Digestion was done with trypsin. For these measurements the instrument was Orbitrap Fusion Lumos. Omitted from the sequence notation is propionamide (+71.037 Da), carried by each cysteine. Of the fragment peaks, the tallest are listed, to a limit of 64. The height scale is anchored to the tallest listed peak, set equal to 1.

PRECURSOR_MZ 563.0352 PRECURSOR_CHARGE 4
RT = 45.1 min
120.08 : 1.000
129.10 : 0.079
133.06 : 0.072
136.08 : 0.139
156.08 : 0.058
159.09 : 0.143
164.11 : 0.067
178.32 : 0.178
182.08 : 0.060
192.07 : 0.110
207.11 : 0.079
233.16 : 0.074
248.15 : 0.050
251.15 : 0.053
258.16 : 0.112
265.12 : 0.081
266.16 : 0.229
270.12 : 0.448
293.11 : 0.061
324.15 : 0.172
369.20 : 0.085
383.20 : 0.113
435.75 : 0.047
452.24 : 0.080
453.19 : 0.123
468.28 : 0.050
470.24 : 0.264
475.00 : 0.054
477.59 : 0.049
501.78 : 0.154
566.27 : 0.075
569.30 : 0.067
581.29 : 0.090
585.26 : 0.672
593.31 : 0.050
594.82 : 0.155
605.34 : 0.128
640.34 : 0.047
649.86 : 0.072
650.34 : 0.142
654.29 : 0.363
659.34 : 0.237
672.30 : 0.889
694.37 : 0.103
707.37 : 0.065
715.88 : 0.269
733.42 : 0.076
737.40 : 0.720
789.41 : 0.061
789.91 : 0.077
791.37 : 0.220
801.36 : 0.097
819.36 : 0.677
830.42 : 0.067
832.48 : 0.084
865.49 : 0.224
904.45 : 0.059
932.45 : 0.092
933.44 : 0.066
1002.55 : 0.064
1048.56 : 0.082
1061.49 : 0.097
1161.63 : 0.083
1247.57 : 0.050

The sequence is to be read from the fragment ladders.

Neutral precursor mass: 2248.112 Da, from m/z 563.0352 at charge 4+.

y ions: C-terminus first, starting mass water plus a proton (19.018):
y1 133.06: +114.04 = N
y2 270.12: +137.06 = H
y3 383.20: +113.08 = L/I
y5 569.30: +186.10 = possibly S + V (order not shown)
y6 640.34: +71.04 = A
y7 737.40: +97.06 = P
y8 865.49: +128.09 = K
y9 1002.55: +137.06 = H
Delta mass, final y ion to intact peptide (MH+): 1246.57 = an open gap

b ions read from the N-terminal end; the starting point is a proton (1.007):
b2 258.16: +257.15 = possibly E + K, or R + T (order not shown)
b4 470.24: +212.08 = possibly D + P (order not shown)
b5 585.26: +115.02 = D
b6 672.30: +87.04 = S
b7 819.36: +147.06 = F
b8 932.45: +113.09 = L/I
b9 1061.49: +129.04 = E
b10 1247.57: +186.08 = W

Combined: <gap 257.15><gap 212.08>DSFLEWHKPA<gap 186.10>LHN. These steps give only the mass of each gap. Any L could be I.

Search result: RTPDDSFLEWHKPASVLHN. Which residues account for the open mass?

RT accounts for the 257.15 gap (calc. 257.149).
PD accounts for the 212.08 gap (calc. 212.080).
SV accounts for the 186.10 gap (calc. 186.100).
The whole peptide comes to 2248.103 Da, against 2248.112 measured.

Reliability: 0.99
Explained peaks:
F immonium	120.08
b(6)	672.30
y(7)	737.40
b(7)	819.36
b(5)	585.26
y(2)	270.12
b(6)-18	654.29
y(12)(2+)	715.88
b(4)	470.24
y(11)(2+)	659.34
int HK	266.16
y(8)	865.49
a(7)	791.37
int WH	324.15
y(10)(2+)	594.82
y(9)(2+)	501.78
W immonium	159.09
y(11)-18(2+)	650.34
int PASVLH	605.34
int EWH	453.19
y(3)	383.20
b(2)	258.16
b(9)	1061.49
b(7)-18	801.36
b(8)	932.45
int EWHK	581.29
y(7)(2+)	369.20
int WHK	452.24
y(13)(2+) iso1	789.91
int LEWH	566.27
y(1)	133.06
y(5)	569.30
y(12)-17(2+)	707.37
y(9)	1002.55
y(13)(2+)	789.41
a(8)	904.45
int LH	251.15
b(10)	1247.57
int PASVL	468.28
y(12)(3+)	477.59
y(6)	640.34